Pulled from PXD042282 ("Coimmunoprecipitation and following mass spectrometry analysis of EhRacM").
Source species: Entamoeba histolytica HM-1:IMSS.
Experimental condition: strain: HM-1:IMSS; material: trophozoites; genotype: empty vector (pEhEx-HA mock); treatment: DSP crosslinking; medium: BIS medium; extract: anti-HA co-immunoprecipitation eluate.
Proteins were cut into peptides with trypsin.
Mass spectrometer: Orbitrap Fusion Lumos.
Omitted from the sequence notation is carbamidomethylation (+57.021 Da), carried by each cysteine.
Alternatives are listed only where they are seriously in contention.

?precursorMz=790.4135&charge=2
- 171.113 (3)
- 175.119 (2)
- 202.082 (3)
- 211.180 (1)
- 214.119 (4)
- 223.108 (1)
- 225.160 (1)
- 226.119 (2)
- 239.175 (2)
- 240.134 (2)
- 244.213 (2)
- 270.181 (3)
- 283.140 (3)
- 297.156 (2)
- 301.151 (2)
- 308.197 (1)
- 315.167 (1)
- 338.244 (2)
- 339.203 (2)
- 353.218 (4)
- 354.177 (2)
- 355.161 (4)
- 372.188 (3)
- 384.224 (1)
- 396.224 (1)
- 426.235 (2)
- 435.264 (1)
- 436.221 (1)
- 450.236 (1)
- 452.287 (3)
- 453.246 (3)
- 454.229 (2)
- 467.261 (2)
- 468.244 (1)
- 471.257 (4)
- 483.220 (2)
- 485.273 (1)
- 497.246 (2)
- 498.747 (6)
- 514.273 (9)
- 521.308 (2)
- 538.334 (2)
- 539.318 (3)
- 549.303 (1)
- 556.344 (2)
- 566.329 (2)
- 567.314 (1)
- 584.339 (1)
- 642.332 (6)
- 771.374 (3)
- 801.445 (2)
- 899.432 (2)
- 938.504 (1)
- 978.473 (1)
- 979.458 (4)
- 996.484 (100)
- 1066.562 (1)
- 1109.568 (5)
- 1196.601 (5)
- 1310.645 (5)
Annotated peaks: 175.119 y1 +R, 514.273 y4 +PNQ, 642.332 y5 +Q, 771.374 y6 +E, 899.432 y7 +Q, 996.484 y8 +P, 498.747 y8^2, 1109.568 y9 +I, 1196.601 y10 +S, 1310.645 y11 +N, 171.113 b2 +GL, 270.181 b3 +V, 384.224 b4 +N, 471.257 b5 +S, 584.339 b6 +I, 1066.562 b10, 497.246 y4-NH3, 978.473 y8-H2O, 979.458 y8-NH3, 453.246 b5-H2O, 454.229 b5-NH3, 566.329 b6-H2O, 567.314 b6-NH3, 556.344 a6, 202.082 int(NS), 214.119 int(VN), 226.119 int(PQ), 283.140 int(VNS-H2O), 297.156 int(NSI-H2O), 301.151 int(VNS), 315.167 int(NSI), 339.203 int(IPQ), 355.161 int(PQE), 426.235 int(SIPQ), 468.244 int(IPQE), 483.220 int(PQEQ)
Assignment: GLVNSIPQEQPNQR (prob. 0.99)
Mods: none; Formula: C66H110N22O23; Calculated monoisotopic mass: 1578.8114 Da; Error: +0.7 ppm; Backbone bonds with an ion: 10 of 13; Source protein: Cell division cycle protein 48, putative (EHI_045120, C4LTC5); Protein positions: 747-760; Precursor neutral mass: 1578.812 Da; Residues whose order the peaks leave open: G1-L2, P11-Q13